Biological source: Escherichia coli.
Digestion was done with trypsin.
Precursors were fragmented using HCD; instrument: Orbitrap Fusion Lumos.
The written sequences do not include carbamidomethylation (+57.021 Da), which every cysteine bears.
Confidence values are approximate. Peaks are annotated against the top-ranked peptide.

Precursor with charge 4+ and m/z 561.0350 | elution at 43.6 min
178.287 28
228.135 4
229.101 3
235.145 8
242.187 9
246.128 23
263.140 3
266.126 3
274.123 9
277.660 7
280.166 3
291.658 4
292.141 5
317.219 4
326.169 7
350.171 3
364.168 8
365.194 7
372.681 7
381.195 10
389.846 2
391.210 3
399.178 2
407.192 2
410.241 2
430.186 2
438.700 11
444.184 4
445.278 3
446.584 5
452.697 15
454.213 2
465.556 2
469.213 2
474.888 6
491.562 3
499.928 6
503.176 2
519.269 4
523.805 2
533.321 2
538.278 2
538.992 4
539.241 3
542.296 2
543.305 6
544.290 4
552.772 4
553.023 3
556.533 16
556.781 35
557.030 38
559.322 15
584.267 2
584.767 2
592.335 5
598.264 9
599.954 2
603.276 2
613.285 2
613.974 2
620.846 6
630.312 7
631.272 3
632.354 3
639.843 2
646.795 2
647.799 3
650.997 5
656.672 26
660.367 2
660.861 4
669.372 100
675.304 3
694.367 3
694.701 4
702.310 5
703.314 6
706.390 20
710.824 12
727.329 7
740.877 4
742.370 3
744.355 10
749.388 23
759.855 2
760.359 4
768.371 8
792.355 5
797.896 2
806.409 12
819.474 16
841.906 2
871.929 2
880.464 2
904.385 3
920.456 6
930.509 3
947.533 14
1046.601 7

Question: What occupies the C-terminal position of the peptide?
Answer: It is lysine (K).

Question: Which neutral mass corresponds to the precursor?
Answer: By the relation M = (m/z − 1.00728) × 4, M is 2240.111 Da.

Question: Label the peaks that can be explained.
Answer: 228.135 -> int(VQ) | 229.101 -> int(PM) | 242.187 -> y2-18 | 246.128 -> a2 | 274.123 -> b2 | 280.166 -> y5^2+ | 292.141 -> int(PGH) | 317.219 -> y3 | 364.168 -> b6-17^2+ | 365.194 -> int(HVQ) | 372.681 -> b6^2+ | 391.210 -> int(PGHV) | 399.178 -> b10^3+ | 410.241 -> y7^2+ | 444.184 -> b7-17^2+ | 445.278 -> y4 | 446.584 -> y12^3+ | 452.697 -> b7^2+ | 474.888 -> b12^3+ | 499.928 -> y13^3+ | 503.176 -> int(PMNC) | 519.269 -> int(PGHVQ) | 523.805 -> y9^2+ | 542.296 -> y5-17 | 556.533 -> precursor-18^4+ | 556.781 -> precursor-17^4+ | 557.030 -> precursor-17^4+ iso1 | 559.322 -> y5 | 592.335 -> y10^2+ | 598.264 -> b10^2+ | 613.285 -> b5-17 | 613.974 -> y16^3+ | 620.846 -> y11^2+ | 630.312 -> b5 | 632.354 -> int(PGHVQI) | 647.799 -> b11^2+ | 656.672 -> y17^3+ | 660.861 -> y12-17^2+ | 669.372 -> y12^2+ | 694.367 -> y18^3+ | 694.701 -> y18^3+ iso1 | 703.314 -> b12-17^2+ | 706.390 -> y6 | 727.329 -> b6-17 | 740.877 -> y13-17^2+ | 744.355 -> b6 | 749.388 -> y13^2+ | 759.855 -> b13-17^2+ | 768.371 -> b13^2+ | 797.896 -> y14-17^2+ | 806.409 -> y14^2+ | 819.474 -> y7 | 841.906 -> b14^2+ | 871.929 -> y15^2+ | 904.385 -> b7 | 920.456 -> y16^2+ | 930.509 -> y8-17 | 947.533 -> y8 | 1046.601 -> y9

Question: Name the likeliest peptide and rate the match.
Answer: CIKPMNCPGHVQIFNQGLK, 0.99

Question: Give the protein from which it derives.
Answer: Threonine--tRNA ligase (thrS, Q8XE27), residues 328 to 346.

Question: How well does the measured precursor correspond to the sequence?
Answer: Calc. m/z 561.0327, error +4.1 ppm.

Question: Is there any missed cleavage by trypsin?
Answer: No missed cleavages.

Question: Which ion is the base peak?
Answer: m/z: 669.372 | Ion: y12^2+ | Description: the last 12 residues (PGHVQIFNQGLK), charge 2+